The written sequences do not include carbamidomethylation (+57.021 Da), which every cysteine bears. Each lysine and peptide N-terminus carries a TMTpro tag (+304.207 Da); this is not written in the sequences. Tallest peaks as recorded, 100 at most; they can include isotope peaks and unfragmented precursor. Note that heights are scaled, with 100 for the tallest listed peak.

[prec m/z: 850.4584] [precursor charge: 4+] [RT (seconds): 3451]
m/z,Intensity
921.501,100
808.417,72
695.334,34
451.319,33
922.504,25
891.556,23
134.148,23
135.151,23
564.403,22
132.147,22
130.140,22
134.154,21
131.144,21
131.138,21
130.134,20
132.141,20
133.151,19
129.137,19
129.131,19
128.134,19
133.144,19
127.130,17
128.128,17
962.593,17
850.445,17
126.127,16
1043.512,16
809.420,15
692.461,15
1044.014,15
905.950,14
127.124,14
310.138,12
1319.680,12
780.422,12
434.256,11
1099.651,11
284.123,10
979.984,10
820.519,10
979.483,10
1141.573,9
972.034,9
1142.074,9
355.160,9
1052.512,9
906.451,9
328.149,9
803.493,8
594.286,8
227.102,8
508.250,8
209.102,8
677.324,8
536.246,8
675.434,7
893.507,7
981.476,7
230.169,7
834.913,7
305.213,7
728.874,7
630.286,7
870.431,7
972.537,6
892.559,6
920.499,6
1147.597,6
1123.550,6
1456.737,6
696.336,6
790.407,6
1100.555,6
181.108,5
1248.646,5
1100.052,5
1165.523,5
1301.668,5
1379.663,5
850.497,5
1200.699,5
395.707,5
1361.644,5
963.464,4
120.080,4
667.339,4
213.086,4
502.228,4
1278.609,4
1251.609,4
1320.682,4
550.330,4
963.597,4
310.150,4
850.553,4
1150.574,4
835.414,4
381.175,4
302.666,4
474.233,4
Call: ECTLLPETAHPDAAFQLTHAAQQLK, probable
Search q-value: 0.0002
Protein: Integrator complex subunit 14 (INTS14, Q96SY0)
Position in protein: 463-487
Taxon: Homo sapiens
Measured neutral mass: 3397.804 Da
Stretches of unproven order: P6-E7, P11-D12
Labelled peaks: F immonium (120.080), reporter ion (126.127), reporter ion (127.124), reporter ion (127.130), reporter ion (128.128), reporter ion (128.134), reporter ion (129.131), reporter ion (129.137), reporter ion (130.134), reporter ion (130.140), reporter ion (131.138), reporter ion (131.144), reporter ion (132.141), reporter ion (132.147), reporter ion (133.144), reporter ion (133.151), reporter ion (134.148), reporter ion (134.154), reporter ion (135.151), int. AH-CO (181.108), int. AH (209.102), int. PD (213.086), int. PE (227.102), int. PDA (284.123), tag ion (305.213), int. PET-H2O (310.138), int. TAH (310.150), int. PET (328.149), int. PDAA (355.160), b1 (434.256), y1 (451.319), int. PDAAF (502.228), int. PETAH (536.246), y7^2+ (550.330), y2 (564.403), b2 (594.286), int. PDAAFQ (630.286), a3 (667.339), y3-NH3 (675.434), b3-H2O (677.324), y3 (692.461), b3 (695.334), b3 isotope (696.336), b10^2+ (728.874), a4 (780.422), b4-H2O (790.407), y4-NH3 (803.493), b4 (808.417), b4 isotope (809.420), y4 (820.519), b12^2+ (834.913), b12^2+ isotope (835.414), b13^2+ (870.431), y5 (891.556), y5 isotope (892.559), a5 (893.507), b14^2+ (905.950), b14^2+ isotope (906.451), b5 (921.501), b5 isotope (922.504), y6 (962.593), y6 isotope (963.597), y15^2+ (972.034), y15^2+ isotope (972.537), b15^2+ (979.483), b15^2+ isotope (979.984), b16^2+ (1043.512), b16^2+ isotope (1044.014), y7 (1099.651), b17^2+ (1100.052), b17^2+ isotope (1100.555), b18-H2O^2+ (1141.573), b18-H2O^2+ isotope (1142.074), b7 (1147.597), b18^2+ (1150.574), y8 (1200.699), b8 (1248.646), b9-H2O (1301.668), b9 (1319.680), b9 isotope (1320.682), b10 (1456.737)

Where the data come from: The biological material was derived from Homo sapiens. Recorded for this sample: strain: SK-N-BE(2)C; material: cells; medium: DMEM with 10% fetal bovine serum; mixed conditions: Regorafenib vs DMSO vehicle, DHODH shRNA knockdown vs LacZ control; fraction: fraction 7. The protein sample was treated with trypsin for digestion. The measurements used Orbitrap Fusion Lumos as the mass spectrometer and HCD for fragmentation.